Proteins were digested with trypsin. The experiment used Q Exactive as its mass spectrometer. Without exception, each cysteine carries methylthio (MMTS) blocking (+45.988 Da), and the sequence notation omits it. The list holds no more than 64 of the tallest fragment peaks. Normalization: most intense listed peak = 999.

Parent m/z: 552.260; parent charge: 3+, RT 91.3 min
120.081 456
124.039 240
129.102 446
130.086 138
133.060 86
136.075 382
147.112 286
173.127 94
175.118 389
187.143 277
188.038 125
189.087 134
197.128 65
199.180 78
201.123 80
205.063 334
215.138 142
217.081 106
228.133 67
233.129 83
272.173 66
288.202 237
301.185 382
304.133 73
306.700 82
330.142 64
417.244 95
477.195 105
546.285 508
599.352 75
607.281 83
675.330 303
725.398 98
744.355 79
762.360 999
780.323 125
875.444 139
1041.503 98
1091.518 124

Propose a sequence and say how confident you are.
GM(ox)VPYSEISEEEIR
Certainty: high

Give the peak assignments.
175.118 -> y(1), 288.202 -> y(2), 417.244 -> y(3), 546.285 -> y(4), 675.330 -> y(5), 762.360 -> y(6), 875.444 -> y(7), 1091.518 -> y(9), 205.063 -> b(2), 304.133 -> b(3), 780.323 -> b(7), 744.355 -> y(6)-H2O, 173.127 -> int. IS-CO, 189.087 -> int. SE-CO, 197.128 -> int. VP, 201.123 -> int. IS, 217.081 -> int. SE, 477.195 -> int. PYSE, 136.075 -> Y immonium